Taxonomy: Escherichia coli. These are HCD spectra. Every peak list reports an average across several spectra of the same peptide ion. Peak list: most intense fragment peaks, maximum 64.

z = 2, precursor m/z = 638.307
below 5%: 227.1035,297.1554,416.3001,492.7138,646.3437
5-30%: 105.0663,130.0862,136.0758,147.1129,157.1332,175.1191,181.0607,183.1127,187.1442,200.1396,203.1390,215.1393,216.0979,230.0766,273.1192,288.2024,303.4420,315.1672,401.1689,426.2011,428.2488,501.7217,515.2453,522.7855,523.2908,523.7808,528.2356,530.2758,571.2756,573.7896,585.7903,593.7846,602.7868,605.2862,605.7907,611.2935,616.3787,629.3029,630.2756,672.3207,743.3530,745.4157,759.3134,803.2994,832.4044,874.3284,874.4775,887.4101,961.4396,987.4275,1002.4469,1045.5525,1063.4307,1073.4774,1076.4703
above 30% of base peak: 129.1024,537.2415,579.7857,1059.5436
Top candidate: AKDEADEKDAIA (prob. 0.99)
Modified residues: none
Molecular formula: C52H86N14O23
Matched intensity: 35%
Residues whose order the peaks leave open: none
Assigned peaks: {"b2-NH3": 183.1127, "b2": 200.1396, "y2": 203.1390, "b3-H2O": 297.1554, "b3": 315.1672, "b4-H2O": 426.2011, "int KDAI": 428.2488, "b9-H2O^2+": 492.7138, "b9^2+": 501.7217, "b5": 515.2453, "b10-H2O^2+": 528.2356, "b10^2+": 537.2415, "b11^2+": 593.7846, "y11^2+": 602.7868, "precursor-H2O^2+": 629.3029, "b6": 630.2756, "y6": 646.3437, "y7-H2O": 743.3530, "b7": 759.3134, "y8": 832.4044, "b8": 887.4101, "y9": 961.4396, "b9": 1002.4469, "b10": 1073.4774, "y10": 1076.4703}